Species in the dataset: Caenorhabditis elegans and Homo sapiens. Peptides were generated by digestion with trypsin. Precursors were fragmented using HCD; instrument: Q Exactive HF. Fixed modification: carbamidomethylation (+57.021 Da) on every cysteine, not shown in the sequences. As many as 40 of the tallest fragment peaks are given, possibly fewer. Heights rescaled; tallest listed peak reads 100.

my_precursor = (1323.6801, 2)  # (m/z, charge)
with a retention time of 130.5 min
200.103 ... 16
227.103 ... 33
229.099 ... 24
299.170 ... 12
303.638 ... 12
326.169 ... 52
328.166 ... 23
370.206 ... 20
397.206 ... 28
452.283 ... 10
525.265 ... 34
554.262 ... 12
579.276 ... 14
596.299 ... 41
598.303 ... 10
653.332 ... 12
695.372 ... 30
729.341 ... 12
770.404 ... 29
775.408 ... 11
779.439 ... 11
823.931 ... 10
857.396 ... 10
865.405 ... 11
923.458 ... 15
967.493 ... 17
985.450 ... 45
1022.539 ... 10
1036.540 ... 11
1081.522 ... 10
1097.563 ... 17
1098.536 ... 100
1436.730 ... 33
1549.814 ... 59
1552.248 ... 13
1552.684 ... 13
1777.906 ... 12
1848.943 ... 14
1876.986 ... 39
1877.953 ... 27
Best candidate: MPYLSHQQLPAGILPMVPEVAQAVG, probable
Modified residues: none
Molecular formula: C120H192N30O33S2
Monoisotopic mass: 2645.3710 Da
Precursor error: -9.6 ppm
Intensity explained: 77%
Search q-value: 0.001
Observed mass: 2645.346 Da
Termini: one end was not made by the enzyme
Assignments:
m/z 770.404: y8
m/z 1097.563: y11
m/z 229.099: b2
m/z 729.341: b6
m/z 857.396: b7
m/z 985.450: b8
m/z 1098.536: b9
m/z 1436.730: b13
m/z 1549.814: b14
m/z 775.408: b14++
m/z 823.931: b15++
m/z 1777.906: b16
m/z 1876.986: b17
m/z 1081.522: b9-NH3
m/z 200.103: int AQ
m/z 227.103: int PE
m/z 299.170: int VAQ
m/z 326.169: int VPE
m/z 328.166: int PMV
m/z 370.206: int QQL
m/z 397.206: int PEVA
m/z 452.283: int PAGIL
m/z 525.265: int PEVAQ
m/z 554.262: int PMVPE
m/z 596.299: int PEVAQA
m/z 653.332: int PMVPEV